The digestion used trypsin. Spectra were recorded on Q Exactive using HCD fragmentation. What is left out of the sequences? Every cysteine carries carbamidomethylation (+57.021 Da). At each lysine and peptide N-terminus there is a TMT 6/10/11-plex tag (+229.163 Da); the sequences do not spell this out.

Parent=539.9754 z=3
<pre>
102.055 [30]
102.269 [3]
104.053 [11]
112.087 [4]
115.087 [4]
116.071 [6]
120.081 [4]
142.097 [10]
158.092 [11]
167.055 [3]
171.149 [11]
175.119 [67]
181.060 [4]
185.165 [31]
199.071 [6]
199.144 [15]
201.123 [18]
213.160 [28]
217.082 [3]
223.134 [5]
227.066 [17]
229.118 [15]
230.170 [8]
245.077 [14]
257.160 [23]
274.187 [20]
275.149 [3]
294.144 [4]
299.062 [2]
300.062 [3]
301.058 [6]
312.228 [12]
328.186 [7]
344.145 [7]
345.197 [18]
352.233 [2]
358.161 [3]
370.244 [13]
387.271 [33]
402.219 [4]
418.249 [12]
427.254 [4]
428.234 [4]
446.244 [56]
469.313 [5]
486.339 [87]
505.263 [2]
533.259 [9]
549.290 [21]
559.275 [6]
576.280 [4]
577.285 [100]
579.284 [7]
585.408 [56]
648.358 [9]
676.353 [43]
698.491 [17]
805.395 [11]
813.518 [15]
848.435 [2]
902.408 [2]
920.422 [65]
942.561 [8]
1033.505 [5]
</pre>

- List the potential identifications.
  DTMVEDLVVLVR
Confidence in the match: 99%
Runners-up: none found

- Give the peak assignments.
  175.119 = y1; 274.187 = y2; 387.271 = y3; 486.339 = y4; 585.408 = y5; 698.491 = y6; 813.518 = y7; 942.561 = y8; 345.197 = b1; 446.244 = b2; 577.285 = b3; 676.353 = b4; 805.395 = b5; 920.422 = b6; 1033.505 = b7; 158.092 = y1-NH3; 257.160 = y2-NH3; 370.244 = y3-NH3; 469.313 = y4-NH3; 428.234 = b2-H2O; 559.275 = b3-H2O; 902.408 = b6-H2O; 418.249 = a2; 549.290 = a3; 648.358 = a4; 171.149 = int(VV-CO); 185.165 = int(LV-CO); 199.144 = int(VV); 201.123 = int(VE-CO); 213.160 = int(LV); 217.082 = int(ED-CO); 227.066 = int(ED-H2O); 229.118 = int(VE); 245.077 = int(ED); 312.228 = int(LVV); 328.186 = int(DLV); 344.145 = int(VED); 358.161 = int(EDL); 427.254 = int(DLVV); 102.055 = immonium E; 104.053 = immonium M; 112.087 = immonium R-NH3; 230.170 = intact tag

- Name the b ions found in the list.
  b1, b2, b3, b4, b5, b6 and b7.